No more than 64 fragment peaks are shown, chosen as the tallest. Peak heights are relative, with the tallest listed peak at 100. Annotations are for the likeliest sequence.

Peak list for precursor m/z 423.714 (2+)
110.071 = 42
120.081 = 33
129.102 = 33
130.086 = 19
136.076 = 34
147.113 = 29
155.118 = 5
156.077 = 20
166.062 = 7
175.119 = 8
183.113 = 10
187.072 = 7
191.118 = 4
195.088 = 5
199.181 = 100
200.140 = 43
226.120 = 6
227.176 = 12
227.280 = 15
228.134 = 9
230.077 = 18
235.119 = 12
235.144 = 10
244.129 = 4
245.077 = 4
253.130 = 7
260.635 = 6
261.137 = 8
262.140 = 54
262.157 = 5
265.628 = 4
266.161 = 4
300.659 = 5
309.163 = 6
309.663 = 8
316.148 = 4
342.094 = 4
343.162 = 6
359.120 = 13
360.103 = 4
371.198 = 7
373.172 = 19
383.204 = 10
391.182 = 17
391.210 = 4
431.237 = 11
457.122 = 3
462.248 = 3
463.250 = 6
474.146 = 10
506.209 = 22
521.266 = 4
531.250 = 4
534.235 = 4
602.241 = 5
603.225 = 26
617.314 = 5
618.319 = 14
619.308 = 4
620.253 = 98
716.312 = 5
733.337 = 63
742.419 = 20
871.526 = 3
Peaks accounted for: a(2)+ 199.18, y(5)+ 620.25, y(6)+ 733.34, y(2)+ 262.14, int(IN-CO) 200.14, y(1)-H2O+ 129.10, y(1)+ 147.11, y(5)-NH3+ 603.23, y(4)+ 506.21, y(3)-H2O+ 373.17, y(1)-NH3+ 130.09, int(ND) 230.08, y(3)+ 391.18, int(NDE) 359.12, b(2)+ 227.18, int(NDED) 474.15, int(IN) 228.13, int(IND) 343.16, y(5)-H2O+ 602.24, y(6)-NH3+ 716.31, y(2)-H2O+ 244.13, int(DE) 245.08, int(DED) 360.10, int(DED-H2O) 342.09
Possible identities:
1) IINDEDK (99%)
Mods: none; Chemical formula: C35H59N9O15; Explained intensity: 62%; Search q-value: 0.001; Measured neutral mass: 845.413 Da

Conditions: The enzyme used for digestion was trypsin. Fragment ions were generated by HCD.